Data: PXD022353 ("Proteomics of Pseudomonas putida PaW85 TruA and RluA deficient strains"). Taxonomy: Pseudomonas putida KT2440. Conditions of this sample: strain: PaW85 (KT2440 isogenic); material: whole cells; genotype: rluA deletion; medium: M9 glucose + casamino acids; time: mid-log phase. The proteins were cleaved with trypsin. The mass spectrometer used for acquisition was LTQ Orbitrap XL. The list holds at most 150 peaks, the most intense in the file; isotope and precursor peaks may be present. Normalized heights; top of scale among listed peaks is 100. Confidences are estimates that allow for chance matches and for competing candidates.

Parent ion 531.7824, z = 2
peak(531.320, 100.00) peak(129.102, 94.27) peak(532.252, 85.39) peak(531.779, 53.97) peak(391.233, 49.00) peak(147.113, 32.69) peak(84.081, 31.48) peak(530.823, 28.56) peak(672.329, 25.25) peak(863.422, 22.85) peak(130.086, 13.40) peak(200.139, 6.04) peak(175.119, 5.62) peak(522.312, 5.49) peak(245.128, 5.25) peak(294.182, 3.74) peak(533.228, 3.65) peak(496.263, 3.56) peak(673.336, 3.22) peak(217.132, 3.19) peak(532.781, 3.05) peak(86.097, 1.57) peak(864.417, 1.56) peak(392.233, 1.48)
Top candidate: AKDKNDPFK
Probability correct: 0.99
Not ruled out: nothing close
Elemental formula: C47H75N13O15
Calculated mass: 1061.5506 Da
Species: Pseudomonas putida
Residues whose order the peaks leave open: D3-D6
Ion assignments: y1 147.113, y2 294.182, y3 391.233, y7 863.422, y8²⁺ 496.263, b2 200.139, b6 672.329, y1-H2O 129.102, y1-NH3 130.086, precursor²⁺ 531.779, int(PF-CO) 217.132, int(PF) 245.128, imm(K-NH3) 84.081, y3+i 392.233, b6+i 673.336